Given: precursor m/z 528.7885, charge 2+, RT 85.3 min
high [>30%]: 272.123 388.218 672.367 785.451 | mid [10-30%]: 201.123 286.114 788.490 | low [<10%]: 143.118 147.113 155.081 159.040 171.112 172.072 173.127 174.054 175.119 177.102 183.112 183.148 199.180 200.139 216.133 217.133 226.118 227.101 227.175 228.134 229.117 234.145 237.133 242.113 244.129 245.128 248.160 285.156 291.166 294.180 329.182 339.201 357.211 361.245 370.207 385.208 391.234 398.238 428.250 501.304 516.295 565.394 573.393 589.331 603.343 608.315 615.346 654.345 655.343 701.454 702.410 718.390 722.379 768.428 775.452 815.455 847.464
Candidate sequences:
* [+43.0058]-DLLGNLPGSK	0.99
PTMs: carbamylation on the N-terminus
Calculated monoisotopic mass: 1055.5611 Da
Precursor mass error: +1.3 ppm
Explained intensity: 72%
Bonds covered: 9 of 9
Protein: Proliferation marker protein Ki-67 (MKI67, P46013)
Species: Homo sapiens
Neutral mass: 1055.562 Da
Peak annotations:
mz,ion
143.118,internal LG-CO
147.113,y1
155.081,internal PG
159.040,b1
171.112,internal LG
172.072,internal GN
199.180,internal LL-CO
200.139,internal NL-CO
216.133,y2-H2O
227.175,internal LL
228.134,internal NL
234.145,y2
242.113,internal PGS
244.129,a2
272.123,b2
285.156,internal LGN
291.166,y3
357.211,a3
370.207,y4-H2O
385.208,b3
388.218,y4
398.238,internal LLGN
501.304,y5
615.346,y6
655.343,y7-NH3
672.367,y7
768.428,y8-NH3
785.451,y8

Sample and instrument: Sampled organism(s): Homo sapiens. Sample details: strain: NB4; material: cells; medium: RPMI-1640; method: label-free nanoLC-MS/MS, Q Exactive, Top10 HCD. The spectra were recorded with HCD fragmentation.